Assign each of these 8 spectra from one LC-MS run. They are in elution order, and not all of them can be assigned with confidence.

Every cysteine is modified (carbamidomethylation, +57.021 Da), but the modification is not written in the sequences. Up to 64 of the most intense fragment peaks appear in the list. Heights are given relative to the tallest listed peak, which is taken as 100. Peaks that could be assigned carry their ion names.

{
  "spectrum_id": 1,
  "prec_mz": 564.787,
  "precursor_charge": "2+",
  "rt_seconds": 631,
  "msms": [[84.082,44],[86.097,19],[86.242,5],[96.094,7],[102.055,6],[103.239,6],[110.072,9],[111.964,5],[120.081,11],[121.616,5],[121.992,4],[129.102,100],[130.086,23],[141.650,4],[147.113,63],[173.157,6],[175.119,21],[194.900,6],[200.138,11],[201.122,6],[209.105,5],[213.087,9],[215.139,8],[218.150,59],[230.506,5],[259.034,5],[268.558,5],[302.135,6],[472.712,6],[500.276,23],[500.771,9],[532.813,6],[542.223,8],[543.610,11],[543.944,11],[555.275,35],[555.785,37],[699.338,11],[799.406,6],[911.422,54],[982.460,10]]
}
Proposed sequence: none found

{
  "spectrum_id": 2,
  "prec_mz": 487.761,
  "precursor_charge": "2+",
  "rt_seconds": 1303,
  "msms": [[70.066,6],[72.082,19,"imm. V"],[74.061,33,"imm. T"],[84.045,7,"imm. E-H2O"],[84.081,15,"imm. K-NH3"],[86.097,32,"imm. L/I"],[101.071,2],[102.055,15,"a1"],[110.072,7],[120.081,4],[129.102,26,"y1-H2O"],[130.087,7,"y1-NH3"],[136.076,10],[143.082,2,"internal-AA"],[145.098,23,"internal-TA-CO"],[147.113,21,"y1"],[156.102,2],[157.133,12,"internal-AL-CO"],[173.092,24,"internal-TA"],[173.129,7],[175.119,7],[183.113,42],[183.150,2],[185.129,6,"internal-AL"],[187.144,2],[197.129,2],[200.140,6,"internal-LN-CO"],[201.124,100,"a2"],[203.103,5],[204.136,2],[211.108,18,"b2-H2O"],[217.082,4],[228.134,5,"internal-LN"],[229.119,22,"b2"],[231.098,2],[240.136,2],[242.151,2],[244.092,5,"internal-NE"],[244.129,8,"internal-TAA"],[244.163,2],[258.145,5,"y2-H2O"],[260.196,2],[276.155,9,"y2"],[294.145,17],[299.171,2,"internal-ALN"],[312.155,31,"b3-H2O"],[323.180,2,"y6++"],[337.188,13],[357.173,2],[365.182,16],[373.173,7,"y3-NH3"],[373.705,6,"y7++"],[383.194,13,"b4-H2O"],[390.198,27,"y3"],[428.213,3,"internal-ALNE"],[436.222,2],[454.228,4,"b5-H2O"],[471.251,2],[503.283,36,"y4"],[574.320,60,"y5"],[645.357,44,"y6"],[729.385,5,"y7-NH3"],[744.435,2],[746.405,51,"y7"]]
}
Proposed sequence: EVTAALNEK [99%]

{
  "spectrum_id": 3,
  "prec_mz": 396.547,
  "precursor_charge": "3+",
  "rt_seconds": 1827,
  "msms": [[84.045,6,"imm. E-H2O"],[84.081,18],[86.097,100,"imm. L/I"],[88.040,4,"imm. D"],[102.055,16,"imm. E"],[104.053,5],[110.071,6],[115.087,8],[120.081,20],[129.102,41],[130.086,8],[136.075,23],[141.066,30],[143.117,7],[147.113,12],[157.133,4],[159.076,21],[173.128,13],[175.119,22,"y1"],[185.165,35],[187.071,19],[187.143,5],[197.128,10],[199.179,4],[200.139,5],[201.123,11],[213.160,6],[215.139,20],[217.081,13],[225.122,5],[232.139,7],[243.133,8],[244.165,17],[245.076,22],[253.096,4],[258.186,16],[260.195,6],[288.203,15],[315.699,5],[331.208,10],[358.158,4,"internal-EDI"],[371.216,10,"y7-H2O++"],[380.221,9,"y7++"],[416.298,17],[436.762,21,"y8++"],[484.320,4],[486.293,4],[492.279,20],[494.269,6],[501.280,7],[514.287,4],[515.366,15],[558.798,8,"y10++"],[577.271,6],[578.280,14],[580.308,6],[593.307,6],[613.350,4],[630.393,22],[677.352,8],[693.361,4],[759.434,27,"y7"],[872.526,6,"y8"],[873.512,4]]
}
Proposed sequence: AEDISLPSLSR [25%]; or anything else [75%]

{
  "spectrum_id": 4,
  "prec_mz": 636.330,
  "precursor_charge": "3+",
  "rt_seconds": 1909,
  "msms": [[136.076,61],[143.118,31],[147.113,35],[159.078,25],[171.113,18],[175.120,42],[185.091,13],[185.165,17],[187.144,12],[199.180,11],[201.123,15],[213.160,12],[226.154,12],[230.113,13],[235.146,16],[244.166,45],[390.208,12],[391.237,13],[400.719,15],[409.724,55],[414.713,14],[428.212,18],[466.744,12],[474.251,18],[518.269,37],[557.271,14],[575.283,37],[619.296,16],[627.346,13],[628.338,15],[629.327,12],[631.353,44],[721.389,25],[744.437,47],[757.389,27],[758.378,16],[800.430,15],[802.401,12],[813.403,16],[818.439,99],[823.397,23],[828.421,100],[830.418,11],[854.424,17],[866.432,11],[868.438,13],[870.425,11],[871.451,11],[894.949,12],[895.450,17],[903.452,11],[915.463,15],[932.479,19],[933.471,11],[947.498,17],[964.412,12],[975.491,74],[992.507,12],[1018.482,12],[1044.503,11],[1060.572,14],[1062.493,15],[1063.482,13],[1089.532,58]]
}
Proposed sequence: unassigned

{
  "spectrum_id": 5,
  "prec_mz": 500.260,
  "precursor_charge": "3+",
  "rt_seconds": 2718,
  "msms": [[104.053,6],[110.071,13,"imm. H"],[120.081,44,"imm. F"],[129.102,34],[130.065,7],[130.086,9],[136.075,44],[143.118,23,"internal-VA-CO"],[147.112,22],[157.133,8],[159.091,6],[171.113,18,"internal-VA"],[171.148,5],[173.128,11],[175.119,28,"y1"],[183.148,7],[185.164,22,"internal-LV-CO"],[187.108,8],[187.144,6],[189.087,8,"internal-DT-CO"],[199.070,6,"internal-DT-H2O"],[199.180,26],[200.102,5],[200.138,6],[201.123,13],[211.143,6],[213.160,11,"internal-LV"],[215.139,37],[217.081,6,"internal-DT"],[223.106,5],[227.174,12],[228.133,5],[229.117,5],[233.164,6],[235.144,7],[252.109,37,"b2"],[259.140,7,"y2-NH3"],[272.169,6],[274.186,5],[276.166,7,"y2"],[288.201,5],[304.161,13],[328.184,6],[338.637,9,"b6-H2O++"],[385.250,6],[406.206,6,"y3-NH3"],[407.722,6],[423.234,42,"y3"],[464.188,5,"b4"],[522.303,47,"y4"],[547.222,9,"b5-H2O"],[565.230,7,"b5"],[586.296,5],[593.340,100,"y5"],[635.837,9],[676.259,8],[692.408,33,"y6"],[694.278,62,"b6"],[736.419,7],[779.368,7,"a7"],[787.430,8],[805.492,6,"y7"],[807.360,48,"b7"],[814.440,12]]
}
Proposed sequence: HNPDTELVAVFTR [99%]

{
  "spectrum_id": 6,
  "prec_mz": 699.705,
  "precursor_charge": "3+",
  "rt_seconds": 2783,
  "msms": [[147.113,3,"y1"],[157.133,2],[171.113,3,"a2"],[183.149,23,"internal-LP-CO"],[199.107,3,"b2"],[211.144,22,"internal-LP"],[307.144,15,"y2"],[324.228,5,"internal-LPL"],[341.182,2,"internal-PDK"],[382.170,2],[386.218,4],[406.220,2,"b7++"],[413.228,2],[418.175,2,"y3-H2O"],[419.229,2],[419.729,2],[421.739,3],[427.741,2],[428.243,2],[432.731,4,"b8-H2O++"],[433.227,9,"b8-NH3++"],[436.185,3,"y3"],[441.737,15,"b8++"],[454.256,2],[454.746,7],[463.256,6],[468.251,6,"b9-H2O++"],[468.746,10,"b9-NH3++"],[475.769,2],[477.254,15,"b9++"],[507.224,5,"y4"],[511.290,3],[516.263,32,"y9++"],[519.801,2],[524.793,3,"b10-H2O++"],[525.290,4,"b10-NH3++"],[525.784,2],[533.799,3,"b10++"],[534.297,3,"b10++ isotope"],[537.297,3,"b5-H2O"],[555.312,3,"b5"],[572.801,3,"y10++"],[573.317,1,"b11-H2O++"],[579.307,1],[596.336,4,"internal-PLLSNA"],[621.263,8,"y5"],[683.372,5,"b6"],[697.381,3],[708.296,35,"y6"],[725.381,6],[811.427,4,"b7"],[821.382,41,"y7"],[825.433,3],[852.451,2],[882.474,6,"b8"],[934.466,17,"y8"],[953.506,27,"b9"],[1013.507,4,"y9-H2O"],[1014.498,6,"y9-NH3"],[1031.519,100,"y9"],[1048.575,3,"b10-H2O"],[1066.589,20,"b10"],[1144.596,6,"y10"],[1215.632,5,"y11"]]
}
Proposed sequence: TPDKLQQAALPLLSNAECK [99%]

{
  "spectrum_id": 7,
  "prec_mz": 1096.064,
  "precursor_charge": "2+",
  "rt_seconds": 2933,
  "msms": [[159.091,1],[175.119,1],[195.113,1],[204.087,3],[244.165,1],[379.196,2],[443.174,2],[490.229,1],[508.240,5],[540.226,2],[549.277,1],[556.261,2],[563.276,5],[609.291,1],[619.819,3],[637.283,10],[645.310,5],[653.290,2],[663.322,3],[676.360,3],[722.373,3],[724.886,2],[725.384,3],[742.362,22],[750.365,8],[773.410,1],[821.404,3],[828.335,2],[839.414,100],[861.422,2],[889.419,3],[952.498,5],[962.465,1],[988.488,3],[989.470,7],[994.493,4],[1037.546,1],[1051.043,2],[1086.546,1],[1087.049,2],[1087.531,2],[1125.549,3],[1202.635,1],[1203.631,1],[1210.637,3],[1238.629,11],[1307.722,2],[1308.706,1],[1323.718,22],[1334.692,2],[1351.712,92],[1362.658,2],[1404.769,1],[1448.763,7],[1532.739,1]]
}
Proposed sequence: none found

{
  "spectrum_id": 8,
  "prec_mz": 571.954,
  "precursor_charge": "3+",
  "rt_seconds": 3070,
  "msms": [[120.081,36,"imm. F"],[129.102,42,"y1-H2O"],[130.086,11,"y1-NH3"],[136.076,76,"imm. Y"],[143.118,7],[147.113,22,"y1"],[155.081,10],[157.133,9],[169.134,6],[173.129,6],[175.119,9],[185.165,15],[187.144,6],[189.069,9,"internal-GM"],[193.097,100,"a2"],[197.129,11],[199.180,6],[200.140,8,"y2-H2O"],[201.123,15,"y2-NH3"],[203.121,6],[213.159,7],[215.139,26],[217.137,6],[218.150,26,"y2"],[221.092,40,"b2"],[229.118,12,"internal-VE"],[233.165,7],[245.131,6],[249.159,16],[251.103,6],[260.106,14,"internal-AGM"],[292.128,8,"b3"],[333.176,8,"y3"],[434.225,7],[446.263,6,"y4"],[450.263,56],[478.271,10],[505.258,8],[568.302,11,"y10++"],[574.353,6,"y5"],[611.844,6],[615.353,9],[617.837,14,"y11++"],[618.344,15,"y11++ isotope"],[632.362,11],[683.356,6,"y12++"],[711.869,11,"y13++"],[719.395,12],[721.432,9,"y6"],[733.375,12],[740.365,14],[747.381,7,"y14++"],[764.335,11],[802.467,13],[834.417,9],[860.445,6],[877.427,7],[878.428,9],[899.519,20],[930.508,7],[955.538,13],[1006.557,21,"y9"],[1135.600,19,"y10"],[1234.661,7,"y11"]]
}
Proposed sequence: GYAGMVEGDIFKLDAK [99%]

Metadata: The digest was prepared with trypsin.